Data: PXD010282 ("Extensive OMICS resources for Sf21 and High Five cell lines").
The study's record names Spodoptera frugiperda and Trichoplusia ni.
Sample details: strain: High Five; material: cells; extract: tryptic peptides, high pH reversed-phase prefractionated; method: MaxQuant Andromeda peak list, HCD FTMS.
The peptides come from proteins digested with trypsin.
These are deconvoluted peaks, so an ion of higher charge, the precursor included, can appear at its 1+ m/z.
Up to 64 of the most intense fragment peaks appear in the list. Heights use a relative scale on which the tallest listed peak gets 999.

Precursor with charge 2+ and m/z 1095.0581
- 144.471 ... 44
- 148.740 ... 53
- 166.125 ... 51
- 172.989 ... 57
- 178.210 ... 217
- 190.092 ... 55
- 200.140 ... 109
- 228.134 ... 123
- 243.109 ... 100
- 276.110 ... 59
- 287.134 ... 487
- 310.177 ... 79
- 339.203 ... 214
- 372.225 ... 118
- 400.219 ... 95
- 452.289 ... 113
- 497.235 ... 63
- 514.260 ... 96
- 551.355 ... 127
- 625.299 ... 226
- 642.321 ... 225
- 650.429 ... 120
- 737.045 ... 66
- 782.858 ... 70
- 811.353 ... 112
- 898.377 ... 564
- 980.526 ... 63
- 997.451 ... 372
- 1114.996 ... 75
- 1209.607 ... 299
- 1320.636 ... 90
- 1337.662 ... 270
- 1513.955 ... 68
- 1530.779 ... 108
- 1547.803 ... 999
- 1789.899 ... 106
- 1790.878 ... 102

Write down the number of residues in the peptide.
Peptide length = 19 residues.

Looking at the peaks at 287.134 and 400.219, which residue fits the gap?
Subtraction gives 113.085, which matches the residue mass of leucine or isoleucine (L/I) (113.084).

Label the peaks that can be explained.
310.177 y(2), 811.353 y(6), 898.377 y(7), 997.451 y(8), 1209.607 y(10), 1337.662 y(11), 1547.803 y(13), 1789.899 y(15), 287.134 b(3), 400.219 b(4), 514.260 b(5), 642.321 b(6), 980.526 b(9), 1320.636 y(11)-NH3, 1530.779 y(13)-NH3, 497.235 b(5)-NH3, 625.299 b(6)-NH3, 372.225 a(4), 200.140 int. NI-CO, 228.134 int. NI, 243.109 int. NQ, 339.203 int. QPI, 452.289 int. PIQI, 551.355 int. PIQIV, 650.429 int. PIQIVV

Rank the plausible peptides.
TANINQPIQIVVSNEEEYK
Match probability: 0.99
Next best: -